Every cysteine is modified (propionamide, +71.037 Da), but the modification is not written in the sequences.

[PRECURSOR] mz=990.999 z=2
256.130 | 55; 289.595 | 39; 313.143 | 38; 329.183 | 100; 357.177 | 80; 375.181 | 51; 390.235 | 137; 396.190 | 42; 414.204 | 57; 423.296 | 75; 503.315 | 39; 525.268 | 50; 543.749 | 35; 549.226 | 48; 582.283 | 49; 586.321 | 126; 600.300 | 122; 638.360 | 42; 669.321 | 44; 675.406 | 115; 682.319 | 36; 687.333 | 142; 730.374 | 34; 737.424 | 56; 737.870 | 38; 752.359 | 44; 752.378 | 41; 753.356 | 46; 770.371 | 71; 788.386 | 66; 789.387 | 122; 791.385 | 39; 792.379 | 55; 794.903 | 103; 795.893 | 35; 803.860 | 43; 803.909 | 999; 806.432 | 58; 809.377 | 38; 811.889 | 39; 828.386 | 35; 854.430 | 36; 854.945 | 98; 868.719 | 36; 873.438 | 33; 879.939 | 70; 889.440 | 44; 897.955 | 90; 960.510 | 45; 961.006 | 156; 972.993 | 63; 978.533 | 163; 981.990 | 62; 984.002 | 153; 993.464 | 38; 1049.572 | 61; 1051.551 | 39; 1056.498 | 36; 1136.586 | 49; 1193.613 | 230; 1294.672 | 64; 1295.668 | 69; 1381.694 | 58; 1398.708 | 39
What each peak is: 390.235 y4; 503.315 y5; 675.406 y7; 806.432 y8; 978.533 y10; 1049.572 y11; 1136.586 y12; 1193.613 y13; 1294.672 y14; 1381.694 y15; 803.909 y17^2; 854.430 y18^2; 897.955 y19^2; 375.181 b4; 600.300 b6; 687.333 b7; 788.386 b8; 960.510 y10-H2O; 794.903 y17-H2O^2; 889.440 y19-NH3^2; 256.130 b3-H2O; 357.177 b4-H2O; 582.283 b6-H2O; 669.321 b7-H2O; 770.371 b8-H2O; 828.386 b9-NH3; 1056.498 b12-H2O; 981.990 parent-H2O^2; 1295.668 y14 13C
Candidates:
1) SVSTPQSTGSAATMTALAATK (near certain)
Mods: none
Elemental formula: C81H141N23O32S
Calculated monoisotopic mass: 1979.9834 Da
Intensity explained: 61%
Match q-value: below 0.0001
Precursor neutral mass: 1979.983 Da

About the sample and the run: Sample source (organism): Homo sapiens. The sample: material: cerebral cortex; clinical group: Alzheimer disease; extract: sarkosyl-insoluble fraction. The digest was prepared with trypsin. Instrument used: timsTOF Pro.